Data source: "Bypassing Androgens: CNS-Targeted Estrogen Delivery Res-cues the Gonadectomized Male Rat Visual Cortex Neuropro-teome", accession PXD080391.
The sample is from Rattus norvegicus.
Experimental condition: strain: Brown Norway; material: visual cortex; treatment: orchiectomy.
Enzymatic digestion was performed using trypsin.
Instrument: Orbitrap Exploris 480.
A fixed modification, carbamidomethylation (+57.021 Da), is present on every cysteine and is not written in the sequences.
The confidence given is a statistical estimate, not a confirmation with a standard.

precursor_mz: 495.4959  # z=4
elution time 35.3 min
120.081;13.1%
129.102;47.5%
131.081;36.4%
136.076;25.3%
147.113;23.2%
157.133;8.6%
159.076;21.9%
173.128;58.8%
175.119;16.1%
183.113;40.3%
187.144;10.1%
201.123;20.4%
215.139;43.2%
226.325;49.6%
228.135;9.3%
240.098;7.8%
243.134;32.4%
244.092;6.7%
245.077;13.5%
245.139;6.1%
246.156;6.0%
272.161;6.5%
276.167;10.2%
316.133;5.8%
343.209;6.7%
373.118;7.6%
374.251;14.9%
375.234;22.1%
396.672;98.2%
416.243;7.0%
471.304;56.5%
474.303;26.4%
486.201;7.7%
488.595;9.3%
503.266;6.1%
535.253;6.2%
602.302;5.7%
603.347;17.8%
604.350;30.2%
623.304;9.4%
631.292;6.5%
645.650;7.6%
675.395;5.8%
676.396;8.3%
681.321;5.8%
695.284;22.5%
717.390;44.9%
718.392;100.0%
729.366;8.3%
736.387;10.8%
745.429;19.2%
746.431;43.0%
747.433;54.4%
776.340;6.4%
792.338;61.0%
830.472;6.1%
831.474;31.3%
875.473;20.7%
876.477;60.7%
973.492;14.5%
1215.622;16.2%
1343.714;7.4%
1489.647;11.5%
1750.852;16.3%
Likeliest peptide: EVDEYKNFRPDDPARK (very likely, 90%)
Calculated mass: 1977.9545 Da
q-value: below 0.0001
Species: Rattus norvegicus
Measured neutral mass: 1977.954 Da
Labelled peaks: {"471.304": "y4", "129.102": "y1-H2O", "136.076": "immonium Y", "147.113": "y1", "201.123": "a2", "1750.852": "y14", "1215.622": "y10", "374.251": "y3", "120.081": "immonium F", "1343.714": "y11", "631.292": "b10-NH3^2"}